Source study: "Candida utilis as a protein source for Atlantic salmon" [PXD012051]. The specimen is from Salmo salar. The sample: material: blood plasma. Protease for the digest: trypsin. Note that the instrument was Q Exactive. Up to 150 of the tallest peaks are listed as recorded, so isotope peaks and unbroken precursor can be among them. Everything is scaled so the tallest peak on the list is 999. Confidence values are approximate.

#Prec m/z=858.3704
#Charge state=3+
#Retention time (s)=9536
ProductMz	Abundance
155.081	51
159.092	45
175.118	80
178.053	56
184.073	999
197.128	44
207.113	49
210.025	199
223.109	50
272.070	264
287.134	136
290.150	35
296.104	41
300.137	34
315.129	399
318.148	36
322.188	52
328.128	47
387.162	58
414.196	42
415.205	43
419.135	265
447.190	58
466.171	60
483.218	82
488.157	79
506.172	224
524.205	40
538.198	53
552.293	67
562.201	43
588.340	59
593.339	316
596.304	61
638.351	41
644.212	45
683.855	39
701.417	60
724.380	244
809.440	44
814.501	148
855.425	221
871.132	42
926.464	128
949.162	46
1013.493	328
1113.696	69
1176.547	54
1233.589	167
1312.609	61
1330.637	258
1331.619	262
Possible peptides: {"(pyro)-QC(cam)FSSC(cam)YVDLPGYSAMMGTLFR": "99%"}
PTMs: cyclisation to pyroglutamate on the N-terminus, carbamidomethylation on C2 and carbamidomethylation on C6; Calculated mass: 2572.0895 Da; Mass error: -0.1 ppm; Intensity explained: 45%; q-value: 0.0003
Explained peaks: 1013.493 (y(9)+), 593.339 (y(5)+), 419.135 (b(3)+), 272.070 (b(2)+), 1330.637 (y(12)+), 724.380 (y(6)+), 506.172 (b(4)+), 855.425 (y(7)+), 1233.589 (y(11)+), 926.464 (y(8)+), 175.118 (y(1)+), 488.157 (b(4)-H2O+), 1312.609 (y(12)-H2O+), 1176.547 (y(10)+), 538.198 (int(C(cam)YVD)), 322.188 (y(2)+), 155.081 (int(PG)), 318.148 (int(PGY))